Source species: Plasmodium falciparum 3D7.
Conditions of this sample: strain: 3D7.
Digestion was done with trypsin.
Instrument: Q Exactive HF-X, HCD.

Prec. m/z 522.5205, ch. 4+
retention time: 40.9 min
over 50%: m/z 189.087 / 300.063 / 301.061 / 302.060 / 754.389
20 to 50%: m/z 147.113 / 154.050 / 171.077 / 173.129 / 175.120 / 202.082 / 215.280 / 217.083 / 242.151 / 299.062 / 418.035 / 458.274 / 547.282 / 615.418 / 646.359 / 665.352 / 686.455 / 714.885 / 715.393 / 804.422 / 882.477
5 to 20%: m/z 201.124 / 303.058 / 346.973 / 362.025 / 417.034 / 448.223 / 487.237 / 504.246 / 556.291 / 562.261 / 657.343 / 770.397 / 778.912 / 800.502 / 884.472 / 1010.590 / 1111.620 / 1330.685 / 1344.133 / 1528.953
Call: SENSIQVSMTKKPTFYAR - very high
Chemical formula: C91H147N25O29S | Theoretical neutral mass: 2086.0517 Da | Explained intensity: 36% | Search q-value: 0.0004 | Protein: Endonuclease ALBA3 (ALBA3, Q8IJX8) | Protein positions: 12-29 | Species: Plasmodium falciparum | Neutral mass: 2086.053 Da | Order not fixed by the main ion series: S1-E2, N3-I5, S8-M9, F15-A17
What each peak is: 175.120 y1, 189.087 a2, 217.083 b2, 448.223 internal SMTK, 556.291 y4, 657.343 y5, 665.352 y11++, 714.885 y12++, 715.393 y12++ M+1, 754.389 y6, 770.397 y13-NH3++, 778.912 y13++, 882.477 y7, 1010.590 y8, 1111.620 y9